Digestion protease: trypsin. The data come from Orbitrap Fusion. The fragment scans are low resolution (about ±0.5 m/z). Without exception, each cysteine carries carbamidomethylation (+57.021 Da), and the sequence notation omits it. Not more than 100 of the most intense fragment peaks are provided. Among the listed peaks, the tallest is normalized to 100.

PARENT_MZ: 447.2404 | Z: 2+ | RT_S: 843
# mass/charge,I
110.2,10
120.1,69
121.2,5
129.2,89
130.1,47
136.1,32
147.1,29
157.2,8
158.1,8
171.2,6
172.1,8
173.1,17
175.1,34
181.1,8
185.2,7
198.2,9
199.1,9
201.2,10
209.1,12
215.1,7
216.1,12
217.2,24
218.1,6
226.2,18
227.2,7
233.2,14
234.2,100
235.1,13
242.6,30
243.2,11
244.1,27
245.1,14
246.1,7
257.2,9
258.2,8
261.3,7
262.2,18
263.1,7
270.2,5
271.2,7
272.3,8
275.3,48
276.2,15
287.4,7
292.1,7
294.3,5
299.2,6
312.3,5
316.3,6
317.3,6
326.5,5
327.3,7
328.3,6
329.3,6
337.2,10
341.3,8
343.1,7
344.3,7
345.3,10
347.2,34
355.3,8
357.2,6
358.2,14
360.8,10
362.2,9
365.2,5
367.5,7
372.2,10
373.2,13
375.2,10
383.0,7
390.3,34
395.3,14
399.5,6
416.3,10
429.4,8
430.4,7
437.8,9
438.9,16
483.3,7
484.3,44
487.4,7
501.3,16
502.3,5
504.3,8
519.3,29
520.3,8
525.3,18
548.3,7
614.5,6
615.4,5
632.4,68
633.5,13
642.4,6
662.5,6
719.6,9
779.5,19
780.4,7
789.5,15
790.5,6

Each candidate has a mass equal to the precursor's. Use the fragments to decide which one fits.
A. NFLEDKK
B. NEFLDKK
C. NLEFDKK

Answer A: NFLEDKK. b and y ions that find a matching peak: 10 for A, 6 for B and 6 for C.

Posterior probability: 0.99
Peak labels: 234.2: a2; 129.2: y1-18; 120.1: Imm-F; 632.4: y5; 275.3: y2; 347.2: a3; 390.3: y3; 147.1: y1; 519.3: y4; 244.1: b2-18; 779.5: y6; 262.2: b2; 501.3: y4-18; 358.2: b3-17; 373.2: y3-17; 633.5: y5 M+1; 372.2: y3-18; 375.2: b3; 257.2: y2-18; 504.3: b4; 520.3: y4 M+1; 780.4: y6 M+1; 614.5: y5-18; 357.2: b3-18